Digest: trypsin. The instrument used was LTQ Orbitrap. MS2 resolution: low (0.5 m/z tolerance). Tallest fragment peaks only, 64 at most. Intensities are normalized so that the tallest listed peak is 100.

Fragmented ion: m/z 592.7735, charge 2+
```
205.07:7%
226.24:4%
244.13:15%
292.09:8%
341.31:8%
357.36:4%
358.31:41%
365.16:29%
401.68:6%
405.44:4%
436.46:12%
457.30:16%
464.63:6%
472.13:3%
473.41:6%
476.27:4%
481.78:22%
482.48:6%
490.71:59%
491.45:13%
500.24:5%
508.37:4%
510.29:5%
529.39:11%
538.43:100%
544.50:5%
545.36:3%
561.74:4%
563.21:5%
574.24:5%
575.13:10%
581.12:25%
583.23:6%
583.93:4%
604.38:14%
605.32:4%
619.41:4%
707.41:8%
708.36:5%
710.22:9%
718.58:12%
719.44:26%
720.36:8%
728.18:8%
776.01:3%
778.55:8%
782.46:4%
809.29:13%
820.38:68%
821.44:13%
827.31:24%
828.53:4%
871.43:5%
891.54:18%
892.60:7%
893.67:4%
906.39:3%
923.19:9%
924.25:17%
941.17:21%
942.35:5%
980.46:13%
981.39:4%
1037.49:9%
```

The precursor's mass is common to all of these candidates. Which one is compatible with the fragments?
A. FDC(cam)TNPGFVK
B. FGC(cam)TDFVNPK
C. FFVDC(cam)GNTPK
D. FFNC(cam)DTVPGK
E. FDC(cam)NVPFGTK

It's B: FGC(cam)TDFVNPK. b and y ions matched: 1 for A, 15 for B, 3 for C, 3 for D and 1 for E.

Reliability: very high, 99%
Peaks accounted for: 205.07 (b2+); 226.24 (y2-H2O+); 244.13 (y2+); 358.31 (y3+); 365.16 (b3+); 457.30 (y4+); 481.78 (y8-H2O++); 490.71 (y8++); 563.21 (b5-H2O+); 581.12 (b5+); 583.93 (prec-H2O++); 604.38 (y5+); 605.32 (y5+ isotope); 710.22 (b6-H2O+); 719.44 (y6+); 720.36 (y6+ isotope); 728.18 (b6+); 809.29 (b7-H2O+); 820.38 (y7+); 821.44 (y7+ isotope); 827.31 (b7+); 980.46 (y8+); 981.39 (y8+ isotope); 1037.49 (y9+)